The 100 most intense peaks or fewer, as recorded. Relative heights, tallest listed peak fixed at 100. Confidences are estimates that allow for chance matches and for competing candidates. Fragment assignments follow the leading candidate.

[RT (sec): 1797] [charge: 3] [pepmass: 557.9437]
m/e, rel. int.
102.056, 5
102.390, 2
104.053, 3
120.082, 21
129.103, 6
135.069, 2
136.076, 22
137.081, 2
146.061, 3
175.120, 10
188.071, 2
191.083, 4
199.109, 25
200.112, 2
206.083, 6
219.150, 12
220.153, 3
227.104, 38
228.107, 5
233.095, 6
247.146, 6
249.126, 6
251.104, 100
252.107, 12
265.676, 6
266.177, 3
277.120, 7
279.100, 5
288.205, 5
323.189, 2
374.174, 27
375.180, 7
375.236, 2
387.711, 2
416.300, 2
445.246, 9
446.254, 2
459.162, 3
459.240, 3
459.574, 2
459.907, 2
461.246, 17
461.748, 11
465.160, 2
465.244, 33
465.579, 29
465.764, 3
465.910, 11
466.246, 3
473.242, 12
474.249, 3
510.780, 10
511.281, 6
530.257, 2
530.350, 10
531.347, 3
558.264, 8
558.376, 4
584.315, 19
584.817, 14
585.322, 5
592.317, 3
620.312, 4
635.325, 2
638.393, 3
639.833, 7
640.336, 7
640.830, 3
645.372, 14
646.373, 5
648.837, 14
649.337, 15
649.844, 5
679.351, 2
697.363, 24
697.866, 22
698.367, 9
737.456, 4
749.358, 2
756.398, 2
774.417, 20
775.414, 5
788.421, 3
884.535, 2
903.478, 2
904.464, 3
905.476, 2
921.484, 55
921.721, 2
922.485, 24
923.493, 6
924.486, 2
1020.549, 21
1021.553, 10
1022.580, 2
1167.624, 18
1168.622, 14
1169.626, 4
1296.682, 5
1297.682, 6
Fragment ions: 251.10 -> a2+ | 921.48 -> y7+ | 227.10 -> internal PE | 465.24 -> y11+++ | 465.58 -> y11+++ 13C | 374.17 -> internal PEF | 199.11 -> internal PE-CO | 697.36 -> y11++ | 922.49 -> y7+ 13C | 136.08 -> imm. Y | 697.87 -> y11++ 13C | 120.08 -> imm. F | 1020.55 -> y8+ | 774.42 -> y6+ | 584.32 -> y9++ | 1167.62 -> y9+ | 461.25 -> y7++ | 649.34 -> y10++ 13C | 584.82 -> y9++ 13C | 1168.62 -> y9+ 13C | 645.37 -> y5+ | 648.84 -> y10++ | 219.15 -> internal FV-CO | 252.11 -> a2+ 13C | 473.24 -> internal PEFV | 461.75 -> y7++ 13C | 465.91 -> y11+++ 13C2 | 1021.55 -> y8+ 13C | 510.78 -> y8++ | 175.12 -> y1+ | 698.37 -> y11++ 13C2 | 640.34 -> y10-H2O++ 13C | 277.12 -> internal EF | 375.18 -> internal PEF 13C | 639.83 -> y10-H2O++ | 923.49 -> y7+ 13C2 | 247.15 -> internal FV | 249.13 -> internal EF-CO | 511.28 -> y8++ 13C | 265.68 -> y4++ | 279.10 -> b2+ | 288.21 -> y2+ | 775.41 -> y6+ 13C | 228.11 -> internal PE 13C | 649.84 -> y10++ 13C2 | 646.37 -> y5+ 13C | 585.32 -> y9++ 13C2 | 102.06 -> imm. E | 1169.63 -> y9+ 13C2 | 620.31 -> internal PEFVF | 220.15 -> internal FV-CO 13C | 904.46 -> y7-NH3+ | 466.25 -> y11+++ 13C3 | 266.18 -> y4++ 13C | 474.25 -> internal PEFV 13C | 323.19 -> y5++ | 749.36 -> b12++ | 416.30 -> y3+ | 387.71 -> y6++ | 200.11 -> internal PE-CO 13C | 756.40 -> y6-H2O+ | 903.48 -> y7-H2O+ | 137.08 -> imm. Y 13C
Assignment: DYPEFVFEDNKIR
Match confidence: almost certain, 99%
Also possible: n/a
Calculated monoisotopic mass: 1670.7940 Da
Precursor mass error: +9.1 ppm
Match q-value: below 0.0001
Protein match: Small ribosomal subunit protein uS3 (rpsC, A0A4P6HMI5)
Location: 27-39

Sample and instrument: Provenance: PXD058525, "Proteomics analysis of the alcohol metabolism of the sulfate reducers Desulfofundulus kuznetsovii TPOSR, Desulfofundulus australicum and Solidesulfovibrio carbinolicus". The sample: material: cells; genotype: wild type; treatment: electron donor: ethanol; dose: 20 mM; medium: sulfate basal medium with cobalt and vitamin B12; time: mid-exponential phase. The peptides result from digestion with trypsin. Spectra from Orbitrap Exploris 480, fragmentation method HCD.